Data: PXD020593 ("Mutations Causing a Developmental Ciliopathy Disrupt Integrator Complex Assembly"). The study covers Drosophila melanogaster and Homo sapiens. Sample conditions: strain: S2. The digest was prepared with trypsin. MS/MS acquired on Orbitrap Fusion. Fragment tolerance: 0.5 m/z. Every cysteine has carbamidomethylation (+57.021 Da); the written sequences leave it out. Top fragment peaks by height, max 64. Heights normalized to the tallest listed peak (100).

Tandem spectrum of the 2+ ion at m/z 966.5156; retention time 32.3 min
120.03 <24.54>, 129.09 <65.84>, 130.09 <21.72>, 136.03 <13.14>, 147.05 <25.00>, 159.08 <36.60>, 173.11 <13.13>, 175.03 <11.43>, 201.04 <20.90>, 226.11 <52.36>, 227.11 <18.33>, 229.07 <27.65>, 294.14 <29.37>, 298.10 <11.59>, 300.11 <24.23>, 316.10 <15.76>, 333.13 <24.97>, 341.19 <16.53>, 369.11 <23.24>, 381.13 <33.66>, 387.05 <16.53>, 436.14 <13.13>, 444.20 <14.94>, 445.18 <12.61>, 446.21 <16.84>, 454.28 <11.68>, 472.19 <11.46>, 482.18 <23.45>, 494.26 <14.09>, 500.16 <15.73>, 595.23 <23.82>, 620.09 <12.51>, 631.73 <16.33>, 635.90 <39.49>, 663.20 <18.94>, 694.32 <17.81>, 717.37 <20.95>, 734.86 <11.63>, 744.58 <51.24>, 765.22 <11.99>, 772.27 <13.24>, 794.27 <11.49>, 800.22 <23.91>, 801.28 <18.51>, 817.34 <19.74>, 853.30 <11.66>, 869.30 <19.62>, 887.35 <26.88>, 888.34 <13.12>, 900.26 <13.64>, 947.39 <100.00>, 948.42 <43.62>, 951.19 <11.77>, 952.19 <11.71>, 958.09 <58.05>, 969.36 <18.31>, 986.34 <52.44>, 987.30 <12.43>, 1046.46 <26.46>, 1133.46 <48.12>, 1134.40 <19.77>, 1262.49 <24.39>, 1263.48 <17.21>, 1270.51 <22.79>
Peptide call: ESLDPKPTIWAFTLWK [0.99]
Modified residues: none; Elemental formula: C94H138N20O24; Monoisotopic mass: 1931.0193 Da; Error: -1.4 ppm; Bonds covered: 7 of 15; Neutral mass: 1931.017 Da
Peak labels: 147.05 [y(1)], 333.13 [y(2)], 446.21 [y(3)], 694.32 [y(5)], 765.22 [y(6)], 1262.49 [y(10)], 631.73 [y(10) 2+], 744.58 [y(12) 2+], 129.09 [y(1)-H2O], 316.10 [y(2)-NH3], 1046.46 [y(8)-H2O], 120.03 [F immonium], 159.08 [W immonium], 1263.48 [y(10) isotope]